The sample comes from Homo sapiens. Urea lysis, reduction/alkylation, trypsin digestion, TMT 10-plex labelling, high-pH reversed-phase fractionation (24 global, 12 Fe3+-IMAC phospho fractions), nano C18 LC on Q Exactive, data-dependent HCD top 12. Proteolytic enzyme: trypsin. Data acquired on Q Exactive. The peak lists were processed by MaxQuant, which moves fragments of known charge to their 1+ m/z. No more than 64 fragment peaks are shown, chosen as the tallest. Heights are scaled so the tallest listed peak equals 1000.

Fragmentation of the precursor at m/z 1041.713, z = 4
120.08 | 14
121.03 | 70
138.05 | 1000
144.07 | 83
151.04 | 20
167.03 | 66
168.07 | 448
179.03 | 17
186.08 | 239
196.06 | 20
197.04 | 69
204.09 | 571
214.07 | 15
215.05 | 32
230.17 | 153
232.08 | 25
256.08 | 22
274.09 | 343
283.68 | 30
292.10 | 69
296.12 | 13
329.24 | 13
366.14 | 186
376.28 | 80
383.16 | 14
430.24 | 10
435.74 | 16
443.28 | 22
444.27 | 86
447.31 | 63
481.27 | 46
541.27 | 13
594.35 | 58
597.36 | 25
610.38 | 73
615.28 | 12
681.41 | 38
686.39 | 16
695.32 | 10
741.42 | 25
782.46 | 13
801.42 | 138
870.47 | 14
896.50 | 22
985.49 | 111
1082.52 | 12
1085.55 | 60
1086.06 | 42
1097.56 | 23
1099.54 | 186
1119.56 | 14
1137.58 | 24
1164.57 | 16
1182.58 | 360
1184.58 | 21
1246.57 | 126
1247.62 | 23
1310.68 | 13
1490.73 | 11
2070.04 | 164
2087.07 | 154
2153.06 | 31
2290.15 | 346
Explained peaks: y1 +K(+229.16) = 376.28, y2 +A = 447.31, y3 +Y = 610.38, y4 +A = 681.41, y5 +T = 782.46, y6 +N = 896.50, b1 +(+229.16)-V = 329.24, b2 +D = 444.27, b4 +LE = 686.39, b5 +D = 801.42, HexNAc fragment = 138.05, HexNAc fragment = 144.07, HexNAc-2H2O = 168.07, HexNAc-H2O = 186.08, HexNAc = 204.09, NeuAc-H2O = 274.09, NeuAc = 292.10, HexHexNAc = 366.14, Y0 = 2087.07, Y1 = 2290.15, immonium F = 120.08, cleaved tag = 230.17
First choice: (+229.16)-VDLEDFEN(+2075.73)NTAYAK(+229.16) as its M+1 isotope (90%)
Matched intensity: 69%; Bonds covered: 10 of 13; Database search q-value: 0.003; Protein: Microfibril-associated glycoprotein 4 (MFAP4, P55083)